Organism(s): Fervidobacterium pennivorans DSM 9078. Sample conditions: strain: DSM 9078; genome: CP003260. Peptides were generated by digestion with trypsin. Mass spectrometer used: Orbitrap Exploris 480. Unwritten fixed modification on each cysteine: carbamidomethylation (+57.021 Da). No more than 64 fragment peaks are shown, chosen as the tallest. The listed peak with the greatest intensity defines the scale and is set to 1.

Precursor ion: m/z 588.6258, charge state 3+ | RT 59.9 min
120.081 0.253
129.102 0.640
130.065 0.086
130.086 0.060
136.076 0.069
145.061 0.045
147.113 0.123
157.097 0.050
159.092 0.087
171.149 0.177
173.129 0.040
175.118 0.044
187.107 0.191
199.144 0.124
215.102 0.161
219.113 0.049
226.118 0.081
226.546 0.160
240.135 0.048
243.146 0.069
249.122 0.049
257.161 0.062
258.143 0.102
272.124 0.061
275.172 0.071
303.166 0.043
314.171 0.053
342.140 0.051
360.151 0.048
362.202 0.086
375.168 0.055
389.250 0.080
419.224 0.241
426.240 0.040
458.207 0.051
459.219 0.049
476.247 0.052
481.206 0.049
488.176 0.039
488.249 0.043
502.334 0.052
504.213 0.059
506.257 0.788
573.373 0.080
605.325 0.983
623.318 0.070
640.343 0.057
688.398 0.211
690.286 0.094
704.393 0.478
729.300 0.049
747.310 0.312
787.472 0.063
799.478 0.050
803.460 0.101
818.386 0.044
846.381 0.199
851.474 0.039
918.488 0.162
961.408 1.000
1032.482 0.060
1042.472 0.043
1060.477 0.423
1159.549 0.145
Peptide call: KMDEWGVDVVVSGSQK 99%
Modifications: none | Formula: C76H122N20O26S | Theoretical neutral mass: 1762.8560 Da | Mass error: -0.2 ppm | Matched intensity: 80% | Protein: Serine-pyruvate aminotransferase/archaeal aspartate aminotransferase (Ferpe_0342, H9UAE0) | Taxon: Fervidobacterium pennivorans | Precursor neutral mass: 1762.856 Da | Termini: one end was not made by the enzyme | Stretches of unproven order: M2-D3
Ions assigned: y1 at 147.113; y2 at 275.172; y3 at 362.202; y4 at 419.224; y5 at 506.257; y6 at 605.325; y6(2+) at 303.166; y7 at 704.393; y8 at 803.460; y9 at 918.488; y15(2+) at 818.386; b3 at 375.168; b4 at 504.213; b5 at 690.286; b6 at 747.310; b7 at 846.381; b8 at 961.408; b8(2+) at 481.206; b9 at 1060.477; b10 at 1159.549; y1-18 at 129.102; y1-17 at 130.086; y2-18 at 257.161; y2-17 at 258.143; y5-18 at 488.249; b6-18 at 729.300; b9-18 at 1042.472; a9 at 1032.482; internal SG at 145.061; internal GV at 157.097; internal VV-28 at 171.149; internal VS at 187.107; internal VV at 199.144; internal VD at 215.102; internal GVD at 272.124; internal VDV at 314.171; internal SGSQ at 360.151; internal DEWG at 488.176; imm W at 159.092